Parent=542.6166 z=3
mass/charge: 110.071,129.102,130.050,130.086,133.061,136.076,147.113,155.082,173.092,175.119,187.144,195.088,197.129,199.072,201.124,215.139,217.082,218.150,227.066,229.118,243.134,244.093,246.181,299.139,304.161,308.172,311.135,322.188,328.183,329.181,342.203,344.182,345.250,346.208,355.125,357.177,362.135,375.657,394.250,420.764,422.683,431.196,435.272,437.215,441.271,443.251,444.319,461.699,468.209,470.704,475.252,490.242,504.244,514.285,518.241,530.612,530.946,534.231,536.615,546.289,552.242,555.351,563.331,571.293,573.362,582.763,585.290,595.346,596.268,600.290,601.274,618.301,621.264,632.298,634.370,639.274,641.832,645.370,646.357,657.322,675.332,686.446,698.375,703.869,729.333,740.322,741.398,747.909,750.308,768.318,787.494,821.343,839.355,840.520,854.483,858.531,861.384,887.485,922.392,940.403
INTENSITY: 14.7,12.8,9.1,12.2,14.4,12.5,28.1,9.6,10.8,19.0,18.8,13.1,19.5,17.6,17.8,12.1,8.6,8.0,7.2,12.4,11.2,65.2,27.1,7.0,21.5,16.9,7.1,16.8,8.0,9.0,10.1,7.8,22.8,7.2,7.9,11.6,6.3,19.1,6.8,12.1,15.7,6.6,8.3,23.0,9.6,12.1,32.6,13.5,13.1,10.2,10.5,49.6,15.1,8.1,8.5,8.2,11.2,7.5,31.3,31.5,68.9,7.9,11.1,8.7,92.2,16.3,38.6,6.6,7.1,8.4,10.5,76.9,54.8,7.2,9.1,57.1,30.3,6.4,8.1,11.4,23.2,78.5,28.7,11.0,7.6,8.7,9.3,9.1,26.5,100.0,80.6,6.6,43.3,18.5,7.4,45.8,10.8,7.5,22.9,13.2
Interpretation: HGIEDSEATLEVVVK
Conf.: 0.99
Formula: C70H116N18O26
Monoisotopic mass: 1624.8308 Da
Backbone bonds with an ion: 13 of 14
Source protein: Aggrecan core protein (ACAN, P16112)
Taxon: Homo sapiens
Observed mass: 1624.828 Da
Termini: one end was not made by the enzyme
Residues whose order the peaks leave open: H1-G2
Peaks accounted for:
110.071 Imm-H
129.102 y1-H2O+
130.086 y1-NH3+
147.113 y1+
155.082 int. AT-H2O
173.092 int. AT
187.144 int. TL-CO
195.088 b2+
197.129 int. TL-H2O
199.072 int. SE-H2O
201.124 int. EV-CO
215.139 int. TL
217.082 int. SE
229.118 int. EV
243.134 int. IE
246.181 y2+
308.172 b3+
311.135 b6-H2O++
342.203 int. LEV
344.182 int. TLE
345.250 y3+
375.657 b7-H2O++
394.250 y7++
420.764 y8-H2O++
437.215 b4+
441.271 int. LEVV
443.251 int. TLEV
444.319 y4+
461.699 b9-H2O++
470.704 b9++
518.241 b10-H2O++
534.231 b5-H2O+
536.615 precursor-H2O+++
552.242 b5+
555.351 y5-H2O+
573.362 y5+
582.763 b11-H2O++
621.264 b6-H2O+
632.298 b12-H2O++
639.274 b6+
686.446 y6+
740.322 a7+
750.308 b7-H2O+
768.318 b7+
787.494 y7+
821.343 b8-H2O+
839.355 b8+
840.520 y8-H2O+
858.531 y8+
922.392 b9-H2O+
940.403 b9+

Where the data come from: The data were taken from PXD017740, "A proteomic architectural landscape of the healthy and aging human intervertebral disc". Sample origin: Homo sapiens. Spatial proteomics of human lumbar intervertebral discs from a young and an aged cadaver, sampling 11 locations (outer and inner annulus fibrosus, nucleus pulposus and transition zone) across three disc levels to build a reference proteome and describe age-related changes. The sample: material: intervertebral disc; extract: 4M guanidine hydrochloride extract, tryptic peptides; fraction: high pH reversed-phase fraction 2. Digested with trypsin. Acquired on Orbitrap Fusion Lumos with HCD.